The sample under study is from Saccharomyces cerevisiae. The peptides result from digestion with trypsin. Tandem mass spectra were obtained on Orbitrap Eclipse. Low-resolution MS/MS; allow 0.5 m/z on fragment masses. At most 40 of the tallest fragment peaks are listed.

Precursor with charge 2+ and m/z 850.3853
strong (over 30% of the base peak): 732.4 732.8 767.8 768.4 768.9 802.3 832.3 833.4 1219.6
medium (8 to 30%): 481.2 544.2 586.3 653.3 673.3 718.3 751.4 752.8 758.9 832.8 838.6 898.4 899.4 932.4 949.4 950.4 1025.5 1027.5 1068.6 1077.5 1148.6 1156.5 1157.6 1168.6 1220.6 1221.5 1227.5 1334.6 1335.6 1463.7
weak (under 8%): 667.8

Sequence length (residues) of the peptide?
The peptide is 15 residues long.

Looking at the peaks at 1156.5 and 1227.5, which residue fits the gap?
They sit 71.0 apart, and that matches alanine (A) (residue mass 71.0).

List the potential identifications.
MVNQAEEFKAADEAF - 99%

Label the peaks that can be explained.
- 481.2: y4
- 544.2: b5
- 667.8: b12++
- 673.3: b6
- 732.4: b13++
- 751.4: y7
- 767.8: b14++
- 802.3: b7
- 898.4: y8
- 899.4: y8 M+1
- 932.4: b8-NH3
- 949.4: b8
- 950.4: b8 M+1
- 1027.5: y9
- 1077.5: b9
- 1148.6: b10
- 1156.5: y10
- 1157.6: y10 M+1
- 1219.6: b11
- 1220.6: b11 M+1
- 1227.5: y11
- 1334.6: b12
- 1335.6: b12 M+1
- 1463.7: b13

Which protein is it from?
Ribosome-associated molecular chaperone SSB2 (SSB2, P40150), residues 522 to 536 (not unique: other genes encoding it, 1).

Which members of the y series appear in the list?
y4, y7, y8, y9, y10 and y11.